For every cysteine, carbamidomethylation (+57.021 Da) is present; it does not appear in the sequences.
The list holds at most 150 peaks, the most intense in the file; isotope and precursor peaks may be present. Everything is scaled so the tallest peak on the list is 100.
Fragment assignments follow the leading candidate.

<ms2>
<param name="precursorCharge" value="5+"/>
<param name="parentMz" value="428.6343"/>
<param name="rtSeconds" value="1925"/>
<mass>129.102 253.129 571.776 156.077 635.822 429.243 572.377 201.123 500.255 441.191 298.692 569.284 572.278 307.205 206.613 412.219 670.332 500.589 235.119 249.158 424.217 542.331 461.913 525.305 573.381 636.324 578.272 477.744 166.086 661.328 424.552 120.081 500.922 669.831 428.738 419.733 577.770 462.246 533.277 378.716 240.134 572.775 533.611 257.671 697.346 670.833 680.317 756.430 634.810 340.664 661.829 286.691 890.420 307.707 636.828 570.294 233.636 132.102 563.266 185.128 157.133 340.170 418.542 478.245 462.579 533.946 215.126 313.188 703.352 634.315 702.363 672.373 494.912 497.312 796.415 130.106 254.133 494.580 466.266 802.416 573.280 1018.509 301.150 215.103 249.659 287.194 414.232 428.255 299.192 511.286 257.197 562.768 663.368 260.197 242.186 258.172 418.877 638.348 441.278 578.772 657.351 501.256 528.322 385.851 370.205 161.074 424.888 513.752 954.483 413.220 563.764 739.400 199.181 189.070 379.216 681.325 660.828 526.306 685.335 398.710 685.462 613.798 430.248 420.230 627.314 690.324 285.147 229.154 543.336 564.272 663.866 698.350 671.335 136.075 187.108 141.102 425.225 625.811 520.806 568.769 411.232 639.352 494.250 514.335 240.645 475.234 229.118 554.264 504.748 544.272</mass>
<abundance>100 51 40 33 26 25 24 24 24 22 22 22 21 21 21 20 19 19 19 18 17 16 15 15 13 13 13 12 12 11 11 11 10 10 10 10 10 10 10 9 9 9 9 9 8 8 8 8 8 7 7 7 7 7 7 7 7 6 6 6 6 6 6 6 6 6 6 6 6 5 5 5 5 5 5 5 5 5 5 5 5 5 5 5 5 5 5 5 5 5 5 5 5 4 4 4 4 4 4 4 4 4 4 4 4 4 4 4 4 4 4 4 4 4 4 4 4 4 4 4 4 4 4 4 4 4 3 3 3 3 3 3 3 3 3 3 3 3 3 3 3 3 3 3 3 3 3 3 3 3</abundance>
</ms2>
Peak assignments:
b2++ 129.102
y2 253.129
y11++ 571.776
y1 156.077
y12++ 635.822
int. TV 201.123
y14+++ 500.255
y4 441.191
y5 569.284
y11++ isotope 572.278
b4-NH3++ 206.613
b4-NH3 412.219
y14+++ isotope 500.589
y2-H2O 235.119
y12+++ 424.217
b5 542.331
y13+++ 461.913
b5-NH3 525.305
y12++ isotope 636.324
y9++ 477.744
y12+++ isotope 424.552
y14+++ 2nd isotope 500.922
y13+++ isotope 462.246
y15+++ 533.277
b7++ 378.716
y11++ 2nd isotope 572.775
y15+++ isotope 533.611
y6 697.346
y6-NH3 680.317
b7 756.430
y6-NH3++ 340.664
y12++ 2nd isotope 636.828
y11-NH3++ 563.266
y9++ isotope 478.245
y13+++ 2nd isotope 462.579
y15+++ 2nd isotope 533.946
b4++ 215.126
b13++ 672.373
y7 796.415
y2 isotope 254.133
y11++ 3rd isotope 573.280
int. KGD 301.150
int. VD 215.103
int. KGDI 414.232
b2 257.197
y11-H2O++ 562.768
b13-H2O++ 663.368
int. IK 242.186
y14+++ 3rd isotope 501.256
b7-NH3++ 370.205
int. GM-CO 161.074
y12+++ 2nd isotope 424.888
y9 954.483
b4-NH3 isotope 413.220
y11-NH3++ isotope 563.764
b7-NH3 739.400
int. GM 189.070
b7++ isotope 379.216
y6-NH3 isotope 681.325
b5-NH3 isotope 526.306
y7++ 398.710
int. IKGM 430.248
y12-NH3++ 627.314
y5++ 285.147
b5 isotope 543.336
b13-H2O++ isotope 663.866
y6 isotope 698.350
int. VD-CO 187.108
y12+++ 3rd isotope 425.225
b4-H2O 411.232
a5 514.335
int. DI 229.118
Possible identities:
  KKGDIVDIKGMGTVQKGMPH (0.99)
Calculated mass: 2138.1340 Da
Precursor error: +0.5 ppm
Share of listed intensity explained: 60%
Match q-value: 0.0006
Termini: one end was not made by the enzyme

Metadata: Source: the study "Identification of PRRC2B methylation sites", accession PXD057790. The sample comes from Homo sapiens. Sample details: strain: HEK 293T; extract: chymotrypsin digest. Protease for the digest: chymotrypsin. The measurements used Q Exactive as the mass spectrometer and HCD for fragmentation.